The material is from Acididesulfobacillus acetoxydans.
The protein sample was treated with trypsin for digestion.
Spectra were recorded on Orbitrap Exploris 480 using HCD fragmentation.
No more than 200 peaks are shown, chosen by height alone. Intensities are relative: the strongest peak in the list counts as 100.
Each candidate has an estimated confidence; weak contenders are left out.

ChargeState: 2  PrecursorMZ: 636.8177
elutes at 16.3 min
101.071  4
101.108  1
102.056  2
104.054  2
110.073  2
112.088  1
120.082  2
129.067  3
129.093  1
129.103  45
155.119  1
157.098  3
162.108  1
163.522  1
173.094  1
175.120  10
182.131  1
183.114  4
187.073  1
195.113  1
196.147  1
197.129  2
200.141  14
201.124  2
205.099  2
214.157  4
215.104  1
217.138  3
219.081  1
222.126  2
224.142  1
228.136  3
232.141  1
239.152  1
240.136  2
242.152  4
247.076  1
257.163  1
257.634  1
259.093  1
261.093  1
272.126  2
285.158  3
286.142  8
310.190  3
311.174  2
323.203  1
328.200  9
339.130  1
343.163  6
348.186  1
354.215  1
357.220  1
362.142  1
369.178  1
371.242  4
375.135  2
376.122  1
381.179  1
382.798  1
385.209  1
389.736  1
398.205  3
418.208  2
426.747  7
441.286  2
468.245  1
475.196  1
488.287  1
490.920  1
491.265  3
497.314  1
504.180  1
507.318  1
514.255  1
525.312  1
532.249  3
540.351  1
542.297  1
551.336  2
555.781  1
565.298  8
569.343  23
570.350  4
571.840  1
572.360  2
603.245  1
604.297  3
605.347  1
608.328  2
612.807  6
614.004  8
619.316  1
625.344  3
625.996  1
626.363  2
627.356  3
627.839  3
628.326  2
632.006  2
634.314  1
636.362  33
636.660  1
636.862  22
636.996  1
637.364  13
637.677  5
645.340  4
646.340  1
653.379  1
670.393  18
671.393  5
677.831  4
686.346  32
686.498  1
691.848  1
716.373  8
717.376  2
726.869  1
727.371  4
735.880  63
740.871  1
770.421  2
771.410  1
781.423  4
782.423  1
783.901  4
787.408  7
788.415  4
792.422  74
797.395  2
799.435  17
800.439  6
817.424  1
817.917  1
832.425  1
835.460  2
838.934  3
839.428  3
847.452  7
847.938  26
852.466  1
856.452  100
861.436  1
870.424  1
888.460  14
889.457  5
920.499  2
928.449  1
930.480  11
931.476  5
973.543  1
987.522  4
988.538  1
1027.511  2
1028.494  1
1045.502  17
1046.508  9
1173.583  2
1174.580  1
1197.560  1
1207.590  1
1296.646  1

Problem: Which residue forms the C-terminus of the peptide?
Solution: Residue: arginine (R).

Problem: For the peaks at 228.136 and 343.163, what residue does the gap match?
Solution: Observed 115.027, residue mass 115.027, matched to aspartate (D).

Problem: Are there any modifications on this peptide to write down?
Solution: No modifications to list.

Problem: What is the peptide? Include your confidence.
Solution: {"AGVDMETPTPVR": "very strong, 99%"}

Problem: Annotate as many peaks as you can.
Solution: 101.071 (a2), 102.056 (immonium E), 104.054 (immonium M), 112.088 (immonium R-NH3), 129.067 (b2), 175.120 (y1), 200.141 (a3), 228.136 (b3), 257.163 (y2-NH3), 343.163 (b4), 354.215 (y3-NH3), 371.242 (y3), 514.255 (y9-H2O++), 551.336 (y5-H2O), 569.343 (y5), 570.350 (y5 iso1), 603.245 (b6), 670.393 (y6), 671.393 (y6 iso1), 781.423 (y7-H2O), 782.423 (y7-H2O iso1), 799.435 (y7), 800.439 (y7 iso1), 930.480 (y8), 931.476 (y8 iso1), 1045.502 (y9), 1046.508 (y9 iso1)
Likely also present: VGEVTAALNGEGR, 2+, precursor 636.83. Ions: 157.098 (b2), 232.141 (y2), 286.142 (b3), 385.209 (b4), 418.208 (y4), 532.249 (y5), 645.340 (y6), 716.373 (y7), 787.408 (y8), 888.460 (y9), 987.522 (y10)